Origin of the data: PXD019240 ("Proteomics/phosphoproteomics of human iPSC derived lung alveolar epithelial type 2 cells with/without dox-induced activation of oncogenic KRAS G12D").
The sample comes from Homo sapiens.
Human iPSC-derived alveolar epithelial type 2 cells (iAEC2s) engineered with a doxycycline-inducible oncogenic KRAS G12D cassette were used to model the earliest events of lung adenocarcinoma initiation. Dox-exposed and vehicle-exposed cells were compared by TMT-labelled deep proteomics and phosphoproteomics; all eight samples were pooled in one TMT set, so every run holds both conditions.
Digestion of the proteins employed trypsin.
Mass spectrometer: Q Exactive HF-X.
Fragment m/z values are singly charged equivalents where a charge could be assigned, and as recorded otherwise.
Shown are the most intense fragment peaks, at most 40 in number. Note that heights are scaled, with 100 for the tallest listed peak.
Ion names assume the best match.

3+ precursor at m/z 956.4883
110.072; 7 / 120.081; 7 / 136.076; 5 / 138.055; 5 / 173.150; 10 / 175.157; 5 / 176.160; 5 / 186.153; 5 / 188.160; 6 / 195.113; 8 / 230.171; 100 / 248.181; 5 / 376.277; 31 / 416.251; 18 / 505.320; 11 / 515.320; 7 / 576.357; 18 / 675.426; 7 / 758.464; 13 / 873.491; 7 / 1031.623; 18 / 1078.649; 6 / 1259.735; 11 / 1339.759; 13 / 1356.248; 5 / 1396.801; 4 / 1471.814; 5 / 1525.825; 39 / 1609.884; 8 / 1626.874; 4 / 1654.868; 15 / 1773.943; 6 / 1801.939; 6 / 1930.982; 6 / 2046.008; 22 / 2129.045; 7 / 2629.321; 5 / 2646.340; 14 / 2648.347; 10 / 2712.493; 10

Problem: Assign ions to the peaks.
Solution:
* 376.277 = y1 +K(tmt)
* 505.320 = y2 +E
* 576.357 = y3 +A
* 675.426 = y4 +V
* 416.251 = b1 +(tmt)-W
* 1078.649 = b5
* 1339.759 = b7 +FN
* 1525.825 = b9 +AD
* 1654.868 = b10 +E
* 1801.939 = b11 +F
* 1930.982 = b12 +E
* 2046.008 = b13 +D
* 758.464 = y5-CH4SO
* 873.491 = y6-CH4SO
* 2129.045 = b14-CH4SO
* 1626.874 = a10
* 1773.943 = a11
* 120.081 = imm. F
* 230.171 = cleaved tag

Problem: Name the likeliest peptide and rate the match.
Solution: (tmt)-WGFTK(tmt)FNADEFEDM(ox)VAEK(tmt)
How sure: near certain, 99%

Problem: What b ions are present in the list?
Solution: b1, b5, b7, b9, b10, b11, b12 and b13.

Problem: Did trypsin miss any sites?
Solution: Cleavage did not occur after K5; the total is 1.

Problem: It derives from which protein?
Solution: Large ribosomal subunit protein uL16 (RPL10, P27635), residues 171 to 188.

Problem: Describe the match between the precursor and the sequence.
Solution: Error -0.9 ppm vs. calculated m/z 956.4891.